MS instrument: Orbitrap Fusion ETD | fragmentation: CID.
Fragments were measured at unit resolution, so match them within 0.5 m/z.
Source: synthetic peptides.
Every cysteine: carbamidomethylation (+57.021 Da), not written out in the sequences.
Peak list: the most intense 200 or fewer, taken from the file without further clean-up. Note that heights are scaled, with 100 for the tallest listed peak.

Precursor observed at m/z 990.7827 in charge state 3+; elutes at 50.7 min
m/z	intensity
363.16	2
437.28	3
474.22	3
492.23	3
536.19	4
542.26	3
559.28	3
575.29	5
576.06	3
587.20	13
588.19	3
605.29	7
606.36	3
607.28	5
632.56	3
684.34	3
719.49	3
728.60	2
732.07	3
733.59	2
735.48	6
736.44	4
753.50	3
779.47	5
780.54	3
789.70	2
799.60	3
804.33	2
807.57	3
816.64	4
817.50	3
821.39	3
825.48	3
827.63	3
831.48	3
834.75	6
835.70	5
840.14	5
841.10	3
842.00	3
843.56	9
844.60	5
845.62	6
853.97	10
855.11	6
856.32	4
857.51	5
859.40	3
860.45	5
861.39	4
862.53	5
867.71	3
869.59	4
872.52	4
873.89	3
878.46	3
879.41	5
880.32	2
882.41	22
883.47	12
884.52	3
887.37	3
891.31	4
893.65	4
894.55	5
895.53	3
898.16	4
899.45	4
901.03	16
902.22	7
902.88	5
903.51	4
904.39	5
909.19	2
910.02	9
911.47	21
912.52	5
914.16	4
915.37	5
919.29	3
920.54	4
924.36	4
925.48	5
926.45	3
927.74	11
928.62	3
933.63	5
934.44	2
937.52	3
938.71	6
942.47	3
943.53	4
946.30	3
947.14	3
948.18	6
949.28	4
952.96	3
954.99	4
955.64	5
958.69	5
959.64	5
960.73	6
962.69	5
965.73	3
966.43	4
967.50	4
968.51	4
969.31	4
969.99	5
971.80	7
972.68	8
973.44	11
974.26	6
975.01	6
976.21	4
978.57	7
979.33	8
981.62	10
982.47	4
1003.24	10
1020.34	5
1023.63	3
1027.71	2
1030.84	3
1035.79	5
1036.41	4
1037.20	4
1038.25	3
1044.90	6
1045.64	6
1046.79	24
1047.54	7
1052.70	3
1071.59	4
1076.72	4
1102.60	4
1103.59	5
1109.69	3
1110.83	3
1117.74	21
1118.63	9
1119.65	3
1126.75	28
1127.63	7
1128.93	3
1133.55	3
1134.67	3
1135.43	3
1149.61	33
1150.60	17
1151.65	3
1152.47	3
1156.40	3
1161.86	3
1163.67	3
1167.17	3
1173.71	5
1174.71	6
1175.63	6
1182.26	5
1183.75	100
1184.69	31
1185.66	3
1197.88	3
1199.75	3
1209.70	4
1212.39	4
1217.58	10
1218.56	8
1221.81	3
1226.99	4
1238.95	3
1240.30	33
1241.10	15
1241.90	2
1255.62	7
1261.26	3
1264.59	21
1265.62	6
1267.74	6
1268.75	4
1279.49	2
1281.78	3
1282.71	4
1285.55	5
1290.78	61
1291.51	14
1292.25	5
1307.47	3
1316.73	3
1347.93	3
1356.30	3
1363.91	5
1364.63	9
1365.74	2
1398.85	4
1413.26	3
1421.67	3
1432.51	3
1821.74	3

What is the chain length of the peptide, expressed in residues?
27 amino acid residues.

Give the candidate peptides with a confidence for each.
GDAFTINCSGFDQHGVDPAVFQAVFDR - 90%

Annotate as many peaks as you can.
| m/z | ion |
|---|---|
| 437.28 | y3 |
| 536.19 | y4 |
| 607.28 | y5 |
| 882.41 | y7 |
| 981.62 | y8 |
| 1149.61 | y10 |
| 1264.59 | y11 |
| 843.56 | y15(2+) |
| 901.03 | y16(2+) |
| 1003.24 | y18(2+) |
| 1046.79 | y19(2+) |
| 1126.75 | y20(2+) |
| 1183.75 | y21(2+) |
| 1240.30 | y22(2+) |
| 1290.78 | y23(2+) |
| 1364.63 | y24(2+) |
| 910.02 | y24(3+) |
| 492.23 | b5 |
| 605.29 | b6 |
| 879.41 | b8 |
| 966.43 | b9 |
| 1285.55 | b12 |
| 853.97 | b16(2+) |
| 1821.74 | b17 |
| 911.47 | b17(2+) |
| 1117.74 | y20-H2O(2+) |
| 587.20 | b6-H2O |
| 588.19 | b6-H2O 13C |
| 606.36 | b6 13C |
| 880.32 | b8 13C |
| 883.47 | y7 13C |
| 982.47 | y8 13C |
| 1150.60 | y10 13C |
| 1265.62 | y11 13C |